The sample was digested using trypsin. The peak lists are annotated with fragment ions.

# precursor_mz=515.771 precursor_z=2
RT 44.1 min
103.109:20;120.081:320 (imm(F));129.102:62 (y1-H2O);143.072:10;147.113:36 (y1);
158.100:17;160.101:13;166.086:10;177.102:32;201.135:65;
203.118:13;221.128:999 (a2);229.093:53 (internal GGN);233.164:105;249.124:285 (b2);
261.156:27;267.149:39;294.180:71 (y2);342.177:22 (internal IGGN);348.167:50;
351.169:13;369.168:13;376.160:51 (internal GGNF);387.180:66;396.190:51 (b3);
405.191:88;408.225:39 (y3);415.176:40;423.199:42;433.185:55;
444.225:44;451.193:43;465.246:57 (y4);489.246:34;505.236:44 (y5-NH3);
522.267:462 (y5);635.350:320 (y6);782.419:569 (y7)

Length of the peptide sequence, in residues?
9 residues long.

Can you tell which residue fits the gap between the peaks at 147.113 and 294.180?
Subtraction gives 147.067, which matches the residue mass of phenylalanine (F) (147.068).

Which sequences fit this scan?
TFFIGGNFK [very strong, 99%]

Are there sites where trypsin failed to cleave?
No missed cleavages.

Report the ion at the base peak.
Peak at m/z 221.128, assigned a2: the first 2 residues (TF), charge 1+, minus CO.

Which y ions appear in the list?
y1, y2, y3, y4, y5, y6 and y7.

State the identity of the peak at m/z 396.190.
You are looking at b3 at m/z 396.190, which corresponds to the first 3 residues (TFF), charge 1+.